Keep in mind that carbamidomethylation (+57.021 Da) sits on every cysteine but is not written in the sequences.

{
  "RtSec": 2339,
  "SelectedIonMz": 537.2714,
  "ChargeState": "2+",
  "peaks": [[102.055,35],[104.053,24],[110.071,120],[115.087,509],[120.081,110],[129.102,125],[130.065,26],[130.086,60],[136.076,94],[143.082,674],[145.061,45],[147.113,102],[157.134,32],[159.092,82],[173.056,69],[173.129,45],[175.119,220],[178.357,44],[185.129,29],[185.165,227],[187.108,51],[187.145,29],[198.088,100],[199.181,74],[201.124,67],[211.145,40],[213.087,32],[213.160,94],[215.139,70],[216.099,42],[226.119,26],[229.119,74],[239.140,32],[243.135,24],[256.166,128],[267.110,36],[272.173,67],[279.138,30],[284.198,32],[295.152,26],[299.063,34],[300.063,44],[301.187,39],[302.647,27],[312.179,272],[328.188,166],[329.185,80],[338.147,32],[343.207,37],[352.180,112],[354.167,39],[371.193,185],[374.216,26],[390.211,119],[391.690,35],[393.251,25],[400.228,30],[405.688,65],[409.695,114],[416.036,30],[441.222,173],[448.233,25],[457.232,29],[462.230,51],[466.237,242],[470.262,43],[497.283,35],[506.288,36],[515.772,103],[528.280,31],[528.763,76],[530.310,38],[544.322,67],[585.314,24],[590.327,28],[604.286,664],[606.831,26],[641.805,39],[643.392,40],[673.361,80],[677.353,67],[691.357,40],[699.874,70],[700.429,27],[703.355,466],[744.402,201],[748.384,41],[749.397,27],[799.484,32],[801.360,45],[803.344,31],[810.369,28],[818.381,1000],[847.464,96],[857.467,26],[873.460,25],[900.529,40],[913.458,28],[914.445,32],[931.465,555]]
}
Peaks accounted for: 175.119 = y1 +R, 312.179 = y2 +H, 441.222 = y3 +E, 604.286 = y4 +Y, 302.647 = y4^2, 703.355 = y5 +V, 352.180 = y5^2, 818.381 = y6 +D, 409.695 = y6^2, 931.465 = y7 +L, 466.237 = y7^2, 143.082 = b1 +[+43.0058]-V, 256.166 = b2 +L, 371.193 = b3 +D, 470.262 = b4 +V, 295.152 = y2-17, 801.360 = y6-17, 913.458 = y7-18, 914.445 = y7-17, 457.232 = y7-18^2, 115.087 = a1, 528.763 = p-17^2, 201.124 = int(LD-28), 229.119 = int(LD), 267.110 = int(EH), 328.188 = int(LDV), 102.055 = imm E, 110.071 = imm H, 136.076 = imm Y
Call: [+43.0058]-VLDVYEHR
How sure: 80%
Also possible: none

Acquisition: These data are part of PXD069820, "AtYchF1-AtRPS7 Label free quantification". The biological source of the sample is Arabidopsis thaliana. Experimental condition: material: whole seedlings; time: 11 days old. Cleaved with trypsin. Instrument: Orbitrap Fusion Lumos (fragmentation by HCD).